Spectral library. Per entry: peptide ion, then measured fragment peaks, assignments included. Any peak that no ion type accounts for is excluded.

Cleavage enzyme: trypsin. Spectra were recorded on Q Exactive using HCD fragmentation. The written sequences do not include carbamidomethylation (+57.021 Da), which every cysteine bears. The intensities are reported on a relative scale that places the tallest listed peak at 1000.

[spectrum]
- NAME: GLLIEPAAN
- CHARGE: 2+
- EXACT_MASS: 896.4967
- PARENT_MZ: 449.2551
| m/z (Th) | Height | assignment |
| :-: | :-: | :-: |
| 102.06 | 32 | immonium E |
| 115.09 | 60 | int(AA-28) |
| 116.03 | 55 | y1-17 |
| 133.06 | 1000 | y1 |
| 141.10 | 253 | int(PA-28) |
| 143.08 | 44 | int(AA) |
| 143.12 | 514 | a2 |
| 169.10 | 426 | int(PA) |
| 171.11 | 282 | b2 |
| 187.07 | 247 | y2-17 |
| 199.18 | 209 | int(LL-28) |
| 204.10 | 198 | y2 |
| 215.14 | 62 | int(IE-28) |
| 227.17 | 111 | int(LL) |
| 240.13 | 254 | int(PAA) |
| 243.13 | 79 | int(IE) |
| 275.13 | 52 | y3 |
| 284.20 | 344 | b3 |
| 355.16 | 107 | y4-17 |
| 356.22 | 23 | int(LIE) |
| 369.29 | 33 | a4 |
| 372.19 | 359 | y4 |
| 397.28 | 44 | b4 |
| 498.33 | 26 | a5 |
| 501.23 | 55 | y5 |
| 526.32 | 44 | b5 |
| 765.45 | 26 | b8 |
Conf.: 99%